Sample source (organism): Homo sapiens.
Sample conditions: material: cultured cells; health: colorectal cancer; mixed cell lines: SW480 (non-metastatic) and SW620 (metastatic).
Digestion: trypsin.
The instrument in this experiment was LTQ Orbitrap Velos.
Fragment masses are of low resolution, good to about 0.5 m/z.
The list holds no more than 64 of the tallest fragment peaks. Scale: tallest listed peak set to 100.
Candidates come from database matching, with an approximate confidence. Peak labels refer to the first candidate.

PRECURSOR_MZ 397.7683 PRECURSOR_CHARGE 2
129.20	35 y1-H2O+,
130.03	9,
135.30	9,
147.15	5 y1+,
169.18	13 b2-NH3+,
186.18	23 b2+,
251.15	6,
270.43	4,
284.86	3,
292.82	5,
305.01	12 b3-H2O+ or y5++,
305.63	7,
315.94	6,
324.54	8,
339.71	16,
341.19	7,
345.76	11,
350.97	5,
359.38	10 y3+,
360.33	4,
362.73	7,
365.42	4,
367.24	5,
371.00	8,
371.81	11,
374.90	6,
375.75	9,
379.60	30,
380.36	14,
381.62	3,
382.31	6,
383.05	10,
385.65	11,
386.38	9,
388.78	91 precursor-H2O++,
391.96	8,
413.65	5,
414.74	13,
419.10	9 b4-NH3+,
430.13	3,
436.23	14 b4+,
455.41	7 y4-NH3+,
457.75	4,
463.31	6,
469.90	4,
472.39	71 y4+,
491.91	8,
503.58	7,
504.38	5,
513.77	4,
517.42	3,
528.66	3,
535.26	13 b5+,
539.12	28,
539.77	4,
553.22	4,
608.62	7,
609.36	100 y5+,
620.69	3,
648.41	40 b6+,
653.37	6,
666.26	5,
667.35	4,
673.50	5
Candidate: GKHLVLK
Est. probability: 65%